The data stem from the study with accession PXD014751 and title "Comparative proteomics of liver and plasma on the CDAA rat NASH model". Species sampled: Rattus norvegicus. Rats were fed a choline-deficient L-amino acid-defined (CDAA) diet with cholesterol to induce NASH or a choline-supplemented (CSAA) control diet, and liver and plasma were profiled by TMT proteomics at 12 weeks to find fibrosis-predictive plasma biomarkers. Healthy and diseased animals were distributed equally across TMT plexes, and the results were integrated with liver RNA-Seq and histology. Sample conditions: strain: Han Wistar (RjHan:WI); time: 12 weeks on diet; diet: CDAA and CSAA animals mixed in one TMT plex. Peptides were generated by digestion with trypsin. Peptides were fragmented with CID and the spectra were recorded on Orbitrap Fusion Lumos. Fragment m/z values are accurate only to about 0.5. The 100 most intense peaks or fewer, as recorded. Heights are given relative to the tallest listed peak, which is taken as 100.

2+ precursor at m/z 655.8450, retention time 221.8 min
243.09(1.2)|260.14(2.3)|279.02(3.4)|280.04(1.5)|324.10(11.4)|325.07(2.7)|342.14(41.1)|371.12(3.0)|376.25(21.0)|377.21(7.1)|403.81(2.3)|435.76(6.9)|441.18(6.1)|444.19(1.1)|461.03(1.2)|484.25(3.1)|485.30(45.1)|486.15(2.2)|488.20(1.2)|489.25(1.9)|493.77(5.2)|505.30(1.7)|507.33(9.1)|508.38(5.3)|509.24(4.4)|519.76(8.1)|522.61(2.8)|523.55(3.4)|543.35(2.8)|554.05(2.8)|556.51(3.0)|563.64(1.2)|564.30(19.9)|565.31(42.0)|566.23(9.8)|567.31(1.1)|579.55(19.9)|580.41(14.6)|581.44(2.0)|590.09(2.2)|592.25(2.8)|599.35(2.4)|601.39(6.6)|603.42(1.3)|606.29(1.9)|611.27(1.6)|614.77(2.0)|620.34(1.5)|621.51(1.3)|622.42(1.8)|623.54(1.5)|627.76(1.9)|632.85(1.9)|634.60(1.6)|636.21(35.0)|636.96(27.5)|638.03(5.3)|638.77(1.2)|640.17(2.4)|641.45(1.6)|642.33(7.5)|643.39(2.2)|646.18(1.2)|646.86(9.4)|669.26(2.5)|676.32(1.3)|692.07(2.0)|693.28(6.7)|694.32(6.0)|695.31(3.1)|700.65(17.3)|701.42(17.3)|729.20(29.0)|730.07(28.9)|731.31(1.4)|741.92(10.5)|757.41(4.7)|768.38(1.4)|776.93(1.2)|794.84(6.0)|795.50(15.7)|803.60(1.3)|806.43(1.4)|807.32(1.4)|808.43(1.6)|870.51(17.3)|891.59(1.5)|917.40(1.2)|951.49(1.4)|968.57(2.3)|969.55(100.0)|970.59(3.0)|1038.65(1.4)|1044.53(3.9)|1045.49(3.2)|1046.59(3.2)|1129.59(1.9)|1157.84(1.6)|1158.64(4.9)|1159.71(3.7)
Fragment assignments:
  342.14 y2+
  441.18 y3+
  669.26 y5+
  543.35 b3+
  642.33 b4+
  757.41 b5+
  870.51 b6+
  969.55 b7+
  324.10 y2-H2O+
  646.86 parent-H2O++
  643.39 b4+ M+1
  970.59 b7+ M+1
Assignment: [+229.1629]-DVVVDLVC[+57.0215]Y
Probability correct: 0.99
Monoisotopic mass: 1309.6791 Da | Error: -2.8 ppm | Matched intensity: 27% | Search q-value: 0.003